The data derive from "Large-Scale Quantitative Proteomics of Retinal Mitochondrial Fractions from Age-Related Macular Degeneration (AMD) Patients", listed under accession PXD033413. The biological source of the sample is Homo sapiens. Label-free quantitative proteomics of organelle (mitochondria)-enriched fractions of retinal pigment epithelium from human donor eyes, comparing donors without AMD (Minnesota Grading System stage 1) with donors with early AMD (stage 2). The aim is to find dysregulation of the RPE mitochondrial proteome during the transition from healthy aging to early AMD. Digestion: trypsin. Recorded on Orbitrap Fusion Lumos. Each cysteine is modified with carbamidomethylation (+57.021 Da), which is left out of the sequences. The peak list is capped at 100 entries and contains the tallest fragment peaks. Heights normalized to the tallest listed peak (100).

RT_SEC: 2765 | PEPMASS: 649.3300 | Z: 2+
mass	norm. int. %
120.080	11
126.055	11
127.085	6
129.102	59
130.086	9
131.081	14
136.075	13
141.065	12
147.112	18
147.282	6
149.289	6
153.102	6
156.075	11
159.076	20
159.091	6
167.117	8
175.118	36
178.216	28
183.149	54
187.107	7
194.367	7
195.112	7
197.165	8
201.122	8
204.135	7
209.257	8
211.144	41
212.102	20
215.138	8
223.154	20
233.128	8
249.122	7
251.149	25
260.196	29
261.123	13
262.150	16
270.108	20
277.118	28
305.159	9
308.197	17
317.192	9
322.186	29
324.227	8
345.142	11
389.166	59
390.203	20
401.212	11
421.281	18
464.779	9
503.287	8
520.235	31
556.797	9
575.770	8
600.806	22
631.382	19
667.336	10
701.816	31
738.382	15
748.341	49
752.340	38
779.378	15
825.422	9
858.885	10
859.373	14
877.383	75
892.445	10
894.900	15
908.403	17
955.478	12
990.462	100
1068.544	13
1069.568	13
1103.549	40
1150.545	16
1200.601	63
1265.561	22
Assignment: PPIIEGNMEAAR
Posterior probability: 99%
Theoretical neutral mass: 1296.6496 Da; Share of listed intensity explained: 31%; Cleavages seen: 7 of 11; From protein: Contactin-1 (CNTN1, Q12860); Taxon: Homo sapiens; Termini: one end was not made by the enzyme
Peak labels: 167.117 a2, 175.118 y1, 195.112 b2, 308.197 b3, 317.192 y3, 324.227 internal-PII, 421.281 b4, 600.806 y11(2+), 748.341 y7, 859.373 y8-H2O, 877.383 y8, 990.462 y9, 1103.549 y10, 1200.601 y11